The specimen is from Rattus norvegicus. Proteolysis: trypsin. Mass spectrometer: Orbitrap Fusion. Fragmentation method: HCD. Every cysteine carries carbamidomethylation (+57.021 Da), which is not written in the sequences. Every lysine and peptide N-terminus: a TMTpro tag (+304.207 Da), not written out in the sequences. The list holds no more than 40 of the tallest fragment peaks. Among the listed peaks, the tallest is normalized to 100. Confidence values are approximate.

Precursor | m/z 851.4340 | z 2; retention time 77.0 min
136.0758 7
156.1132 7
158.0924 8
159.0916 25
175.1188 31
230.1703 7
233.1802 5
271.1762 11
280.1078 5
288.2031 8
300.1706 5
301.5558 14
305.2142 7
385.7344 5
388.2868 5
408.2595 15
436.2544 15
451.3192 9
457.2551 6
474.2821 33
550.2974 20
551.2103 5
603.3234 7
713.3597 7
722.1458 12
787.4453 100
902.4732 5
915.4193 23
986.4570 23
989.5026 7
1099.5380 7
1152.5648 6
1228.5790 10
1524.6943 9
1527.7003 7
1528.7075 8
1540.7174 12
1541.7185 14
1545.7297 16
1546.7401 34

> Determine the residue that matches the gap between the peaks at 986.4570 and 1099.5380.
The match is leucine or isoleucine (L/I): gap 113.0810, residue mass 113.0841.

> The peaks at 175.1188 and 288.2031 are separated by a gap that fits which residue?
Observed 113.0843, residue mass 113.0841, matched to leucine or isoleucine (L/I).

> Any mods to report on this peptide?
Nope.

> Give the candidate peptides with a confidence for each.
1. MNYSDAIEWLR (0.99)

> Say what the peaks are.
immonium Y	136.0758
y1-NH3	158.0924
immonium W	159.0916
y1	175.1188
y2-NH3	271.1762
y2	288.2031
int. WL	300.1706
intact tag	305.2142
a1	408.2595
b1	436.2544
y3-NH3	457.2551
y3	474.2821
b2	550.2974
y4	603.3234
b3	713.3597
y6	787.4453
y7	902.4732
b5	915.4193
b6	986.4570
y8	989.5026
b7	1099.5380
y9	1152.5648
b8	1228.5790

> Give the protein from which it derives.
Asparagine--tRNA ligase, cytoplasmic (Nars1, F1LPV0), residues 402 to 412 (not unique: other genes encoding it, 1).

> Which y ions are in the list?
y1, y2, y3, y4, y6, y7, y8 and y9.

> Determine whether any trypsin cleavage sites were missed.
None were missed.

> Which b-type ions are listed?
b1, b2, b3, b5, b6, b7 and b8.